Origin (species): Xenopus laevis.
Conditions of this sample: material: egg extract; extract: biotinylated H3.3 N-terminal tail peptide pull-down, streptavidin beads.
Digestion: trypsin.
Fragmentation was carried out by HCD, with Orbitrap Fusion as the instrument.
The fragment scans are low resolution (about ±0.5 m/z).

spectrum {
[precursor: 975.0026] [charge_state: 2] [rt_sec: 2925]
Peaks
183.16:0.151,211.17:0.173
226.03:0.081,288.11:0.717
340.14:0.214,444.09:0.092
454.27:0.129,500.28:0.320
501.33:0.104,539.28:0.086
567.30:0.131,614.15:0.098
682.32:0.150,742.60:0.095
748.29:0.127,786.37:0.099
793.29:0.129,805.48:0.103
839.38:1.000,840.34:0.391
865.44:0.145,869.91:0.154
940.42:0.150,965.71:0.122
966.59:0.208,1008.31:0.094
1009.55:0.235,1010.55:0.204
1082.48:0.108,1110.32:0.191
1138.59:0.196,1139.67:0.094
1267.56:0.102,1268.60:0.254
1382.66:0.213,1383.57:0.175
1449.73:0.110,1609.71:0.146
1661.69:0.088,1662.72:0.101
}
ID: PLENLDEEGLPKNPDLR 0.99
Molecular formula: C84H137N23O30
Monoisotopic mass: 1947.9902 Da
Cleavages seen: 10 of 16
Neutral mass: 1947.991 Da
Stretches of unproven order: P1-L2, G9-L10, P11-N13, P14-D15, L16-R17
What each peak is: 183.16: a2 | 211.17: b2 | 288.11: y2 | 340.14: b3 | 454.27: b4 | 500.28: y4 | 501.33: y4 M+1 | 539.28: a5 | 567.30: b5 | 682.32: b6 | 748.29: y13^2 | 793.29: b7-H2O | 805.48: y14^2 | 839.38: y7 | 840.34: y7 M+1 | 869.91: y15^2 | 940.42: b8 | 1009.55: y9 | 1082.48: a10 | 1138.59: y10 | 1139.67: y10 M+1 | 1267.56: y11 | 1382.66: y12 | 1383.57: y12 M+1 | 1449.73: b13 | 1609.71: y14 | 1661.69: b15 | 1662.72: b15 M+1